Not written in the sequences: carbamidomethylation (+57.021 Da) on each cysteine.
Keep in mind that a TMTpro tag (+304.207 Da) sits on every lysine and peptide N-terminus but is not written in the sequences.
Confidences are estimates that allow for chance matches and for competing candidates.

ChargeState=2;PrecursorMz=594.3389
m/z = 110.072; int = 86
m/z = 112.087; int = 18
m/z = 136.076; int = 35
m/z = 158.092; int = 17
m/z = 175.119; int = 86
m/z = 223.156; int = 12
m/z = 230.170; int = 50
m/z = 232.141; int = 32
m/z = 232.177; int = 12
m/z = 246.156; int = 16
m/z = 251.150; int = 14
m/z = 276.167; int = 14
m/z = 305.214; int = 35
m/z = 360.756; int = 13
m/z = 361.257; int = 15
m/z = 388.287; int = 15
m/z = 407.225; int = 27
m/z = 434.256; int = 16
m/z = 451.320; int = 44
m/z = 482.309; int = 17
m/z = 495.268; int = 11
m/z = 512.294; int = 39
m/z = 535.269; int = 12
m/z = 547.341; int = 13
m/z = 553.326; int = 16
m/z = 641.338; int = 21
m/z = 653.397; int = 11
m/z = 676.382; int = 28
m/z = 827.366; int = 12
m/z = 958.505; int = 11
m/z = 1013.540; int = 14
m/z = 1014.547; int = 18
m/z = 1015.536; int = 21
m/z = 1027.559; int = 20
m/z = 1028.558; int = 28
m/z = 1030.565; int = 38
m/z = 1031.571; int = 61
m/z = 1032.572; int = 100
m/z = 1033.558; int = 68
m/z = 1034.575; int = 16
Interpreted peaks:
175.119 → y1 +R
512.294 → y4 +SHI
641.338 → y5 +E
434.256 → b1 +E
547.341 → b2 +L
676.382 → b3 +E
158.092 → y1-17
495.268 → y4-17
110.072 → imm. H
112.087 → imm. R-17
305.214 → cleaved tag
Shortlist:
1) ELESHIR | doubtful, 35%
2) IEEHLSR | doubtful, 25%
3) other | tentative, 40%

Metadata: The sample analysed here came from Arabidopsis thaliana. Sample details: material: seedlings; medium: MS solid medium. Digestion of the proteins employed trypsin. MS/MS on Q Exactive HF, fragmentation by HCD.